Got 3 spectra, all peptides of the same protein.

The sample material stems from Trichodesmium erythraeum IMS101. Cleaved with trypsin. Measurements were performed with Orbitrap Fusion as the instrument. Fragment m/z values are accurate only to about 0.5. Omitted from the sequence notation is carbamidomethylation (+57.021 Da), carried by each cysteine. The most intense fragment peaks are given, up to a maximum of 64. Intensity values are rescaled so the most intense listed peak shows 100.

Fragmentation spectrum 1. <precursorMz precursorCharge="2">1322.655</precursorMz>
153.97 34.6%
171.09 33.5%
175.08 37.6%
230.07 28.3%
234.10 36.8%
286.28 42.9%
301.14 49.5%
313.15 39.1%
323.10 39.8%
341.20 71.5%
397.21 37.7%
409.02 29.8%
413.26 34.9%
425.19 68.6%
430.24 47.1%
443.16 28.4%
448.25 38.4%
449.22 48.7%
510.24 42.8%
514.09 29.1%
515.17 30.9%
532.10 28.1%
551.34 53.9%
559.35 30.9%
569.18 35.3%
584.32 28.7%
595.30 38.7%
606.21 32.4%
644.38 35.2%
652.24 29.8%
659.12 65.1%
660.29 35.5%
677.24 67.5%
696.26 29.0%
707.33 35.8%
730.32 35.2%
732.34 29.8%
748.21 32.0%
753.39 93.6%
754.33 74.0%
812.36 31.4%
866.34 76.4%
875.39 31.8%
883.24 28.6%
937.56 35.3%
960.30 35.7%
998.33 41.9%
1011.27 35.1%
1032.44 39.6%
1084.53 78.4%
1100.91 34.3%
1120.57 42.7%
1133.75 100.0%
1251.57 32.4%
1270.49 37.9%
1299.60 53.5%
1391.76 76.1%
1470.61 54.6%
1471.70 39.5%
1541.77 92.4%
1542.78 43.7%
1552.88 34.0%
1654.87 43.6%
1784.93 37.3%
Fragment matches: 175.08 is y1 +R, 425.19 is y3 +YS, 595.30 is y5 +GL, 652.24 is y6 +G, 753.39 is y7 +T, 866.34 is y8 +L, 937.56 is y9 +A, 1084.53 is y10 +F, 1299.60 is y12 +TN, 1470.61 is y14 +NG, 1541.77 is y15 +A, 1654.87 is y16 +I, 301.14 is b3 +ADN, 448.25 is b4 +F, 677.24 is b6 +TQ, 748.21 is b7 +A, 430.24 is b4-18, 532.10 is b5-17, 730.32 is b7-18, 1471.70 is y14 M+1, 1542.78 is y15 M+1
Shortlist:
* ADNFTQALEIANGTNFALTGGLYSR | secure

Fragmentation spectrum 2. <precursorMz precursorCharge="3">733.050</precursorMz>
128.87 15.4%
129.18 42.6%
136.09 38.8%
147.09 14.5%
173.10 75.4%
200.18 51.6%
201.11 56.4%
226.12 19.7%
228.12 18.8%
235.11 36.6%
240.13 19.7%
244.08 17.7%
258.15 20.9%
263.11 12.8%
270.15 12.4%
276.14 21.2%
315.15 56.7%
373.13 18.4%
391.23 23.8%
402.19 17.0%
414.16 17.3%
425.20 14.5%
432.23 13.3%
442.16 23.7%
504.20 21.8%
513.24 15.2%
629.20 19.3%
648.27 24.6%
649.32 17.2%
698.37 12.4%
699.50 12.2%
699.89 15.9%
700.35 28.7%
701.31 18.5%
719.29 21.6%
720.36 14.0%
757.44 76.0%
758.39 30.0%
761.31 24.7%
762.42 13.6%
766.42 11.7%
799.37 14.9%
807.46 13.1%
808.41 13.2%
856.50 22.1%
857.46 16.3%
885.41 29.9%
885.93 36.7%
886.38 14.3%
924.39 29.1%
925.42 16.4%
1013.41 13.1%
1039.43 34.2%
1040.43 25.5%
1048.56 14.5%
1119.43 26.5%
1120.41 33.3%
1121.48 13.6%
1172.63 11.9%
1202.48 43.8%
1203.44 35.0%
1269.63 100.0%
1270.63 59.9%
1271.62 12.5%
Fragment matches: 147.09 is y1 +K, 276.14 is y2 +E, 391.23 is y3 +D, 504.20 is y4 +I, 700.35 is y6 +PV, 757.44 is y7 +G, 856.50 is y8 +V, 1172.63 is y11 +STQ, 1269.63 is y12 +P, 799.37 is y15^2+ +AEK, 885.93 is y17^2+ +GD, 201.11 is b2 +SL, 315.15 is b3 +N, 513.24 is b10^2+, 129.18 is y1-18, 258.15 is y2-18, 373.13 is y3-18, 173.10 is a2, 758.39 is y7 M+1, 1270.63 is y12 M+1
Shortlist:
* SLNIGDAEKPSTQVGPVIDEK | secure

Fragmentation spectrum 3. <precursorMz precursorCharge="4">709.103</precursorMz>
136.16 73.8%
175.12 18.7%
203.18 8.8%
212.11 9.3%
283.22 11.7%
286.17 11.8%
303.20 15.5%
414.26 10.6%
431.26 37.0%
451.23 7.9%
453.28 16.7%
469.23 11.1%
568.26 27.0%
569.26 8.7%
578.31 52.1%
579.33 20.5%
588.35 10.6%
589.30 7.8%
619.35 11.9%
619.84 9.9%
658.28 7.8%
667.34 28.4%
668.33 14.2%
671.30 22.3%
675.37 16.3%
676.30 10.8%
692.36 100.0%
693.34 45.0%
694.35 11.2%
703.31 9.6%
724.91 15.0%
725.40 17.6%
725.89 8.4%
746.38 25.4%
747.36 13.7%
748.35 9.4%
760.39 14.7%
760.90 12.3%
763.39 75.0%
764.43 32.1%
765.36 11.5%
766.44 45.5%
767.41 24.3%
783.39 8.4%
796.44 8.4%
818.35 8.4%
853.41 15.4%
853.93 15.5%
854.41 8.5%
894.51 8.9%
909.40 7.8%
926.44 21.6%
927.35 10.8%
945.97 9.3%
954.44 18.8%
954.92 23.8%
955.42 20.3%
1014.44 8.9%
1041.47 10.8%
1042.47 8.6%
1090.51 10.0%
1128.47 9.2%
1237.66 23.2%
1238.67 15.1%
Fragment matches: 175.12 is y1 +R, 303.20 is y2 +Q, 431.26 is y3 +Q, 578.31 is y4 +F, 692.36 is y5 +N, 763.39 is y6 +A, 926.44 is y7 +Y, 1041.47 is y8 +D, 1128.47 is y9 +S, 658.28 is y11^2+ +AD, 203.18 is b2 +TT, 453.28 is b4 +IH, 568.26 is b5 +D, 667.34 is b6 +V, 766.44 is b7 +V, 894.51 is b8 +K, 1090.51 is b10 +PV, 1237.66 is b11 +F, 619.35 is b11^2+, 724.91 is b13^2+ +PN, 760.39 is b14^2+ +A, 853.93 is b16^2+ +AD, 954.44 is b18^2+ +SD, 286.17 is y2-17, 414.26 is y3-17, 675.37 is y5-17, 746.38 is y6-17, 909.40 is y7-17, 136.16 is Imm-Y, 569.26 is b5 M+1, 579.33 is y4 M+1, 668.33 is b6 M+1, 747.36 is y6-17 M+1, 764.43 is y6 M+1, 767.41 is b7 M+1, 927.35 is y7 M+1, 1042.47 is y8 M+1, 1238.67 is b11 M+1
Shortlist:
* TTIHDVVKPVFPNAADSDYANFQQR | secure

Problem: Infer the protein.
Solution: L-glutamate gamma-semialdehyde dehydrogenase (Tery_3446, Q10YY5).

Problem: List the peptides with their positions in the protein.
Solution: TTIHDVVKPVFPNAADSDYANFQQR (462-486), SLNIGDAEKPSTQVGPVIDEK (812-832), ADNFTQALEIANGTNFALTGGLYSR (892-916).

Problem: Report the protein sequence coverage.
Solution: The covered part amounts to 71 of 993 residues (7%).